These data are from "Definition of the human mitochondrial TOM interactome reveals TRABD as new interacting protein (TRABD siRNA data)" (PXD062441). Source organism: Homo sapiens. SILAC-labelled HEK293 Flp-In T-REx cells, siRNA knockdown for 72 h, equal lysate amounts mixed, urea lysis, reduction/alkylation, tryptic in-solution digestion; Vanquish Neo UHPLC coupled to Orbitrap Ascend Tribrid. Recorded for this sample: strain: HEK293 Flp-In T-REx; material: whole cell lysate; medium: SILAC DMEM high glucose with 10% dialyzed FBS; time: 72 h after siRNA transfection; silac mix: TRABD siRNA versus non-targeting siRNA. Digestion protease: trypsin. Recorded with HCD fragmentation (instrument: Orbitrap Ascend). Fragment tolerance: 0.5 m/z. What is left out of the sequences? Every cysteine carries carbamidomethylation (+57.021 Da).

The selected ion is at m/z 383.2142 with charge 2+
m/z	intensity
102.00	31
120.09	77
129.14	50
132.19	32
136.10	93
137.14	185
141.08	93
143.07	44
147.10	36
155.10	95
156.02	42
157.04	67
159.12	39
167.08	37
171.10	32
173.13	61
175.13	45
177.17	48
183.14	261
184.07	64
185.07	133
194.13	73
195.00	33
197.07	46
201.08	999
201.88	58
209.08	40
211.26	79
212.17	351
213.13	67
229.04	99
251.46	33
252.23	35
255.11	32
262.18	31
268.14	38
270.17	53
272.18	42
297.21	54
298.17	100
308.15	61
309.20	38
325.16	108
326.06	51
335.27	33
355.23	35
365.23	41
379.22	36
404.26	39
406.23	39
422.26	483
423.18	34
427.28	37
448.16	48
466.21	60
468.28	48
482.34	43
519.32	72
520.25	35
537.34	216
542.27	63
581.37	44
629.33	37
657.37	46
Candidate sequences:
  DLDPIGK[+8.0142]	0.99
Formula: C27[13C]6H56N6[15N]2O12 | Theoretical neutral mass: 764.4160 Da | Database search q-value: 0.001
Fragment ions: y1-H2O (137.14); y1 (155.10); y2-H2O (194.13); a2 (201.08); y2 (212.17); b2 (229.04); y3-NH3 (308.15); y3 (325.16); y4 (422.26); y5-H2O (519.32); y5 (537.34)